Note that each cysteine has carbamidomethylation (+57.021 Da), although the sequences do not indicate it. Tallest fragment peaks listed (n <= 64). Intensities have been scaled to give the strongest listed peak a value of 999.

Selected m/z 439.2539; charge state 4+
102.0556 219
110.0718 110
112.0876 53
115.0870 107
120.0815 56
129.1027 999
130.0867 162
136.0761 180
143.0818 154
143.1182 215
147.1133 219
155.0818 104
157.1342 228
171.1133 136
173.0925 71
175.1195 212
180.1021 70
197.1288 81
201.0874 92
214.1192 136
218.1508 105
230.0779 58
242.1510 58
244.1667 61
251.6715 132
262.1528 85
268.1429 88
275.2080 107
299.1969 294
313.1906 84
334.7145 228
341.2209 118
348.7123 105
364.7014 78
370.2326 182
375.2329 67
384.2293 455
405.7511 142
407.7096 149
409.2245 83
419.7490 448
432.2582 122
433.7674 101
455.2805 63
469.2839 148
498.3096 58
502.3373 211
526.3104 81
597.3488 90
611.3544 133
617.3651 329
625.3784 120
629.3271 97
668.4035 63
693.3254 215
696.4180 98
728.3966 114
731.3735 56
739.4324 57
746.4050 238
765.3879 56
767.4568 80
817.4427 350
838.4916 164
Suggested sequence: RKSPGVAAAVAEDGGLKK, 99%
Calculated mass: 1752.9846 Da
Mass error: +1.1 ppm
Source protein: DCN1-like protein 5 (DCUN1D5, Q9BTE7)
Residues the ladder does not order: R1-P4, G14-L16
Fragment matches: y1 at 147.1133, y2 at 275.2080, y5 at 502.3373, y5(2+) at 251.6715, y6 at 617.3651, y7 at 746.4050, y8 at 817.4427, y8(2+) at 409.2245, b4 at 469.2839, b5 at 526.3104, b6 at 625.3784, b6(2+) at 313.1906, b7 at 696.4180, b7(2+) at 348.7123, b8 at 767.4568, b8(2+) at 384.2293, b9 at 838.4916, b9(2+) at 419.7490, y1-H2O at 129.1027, y1-NH3 at 130.0867, y7-H2O at 728.3966, y7-H2O(2+) at 364.7014, int AAA at 214.1192, int DGG at 230.0779, int VAA at 242.1510, immonium E at 102.0556, immonium R-NH3 at 112.0876

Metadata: The sample was obtained from Homo sapiens. Sample details: material: cell line; strain: PEO1. The protein sample was treated with trypsin for digestion. The spectra were recorded with HCD fragmentation.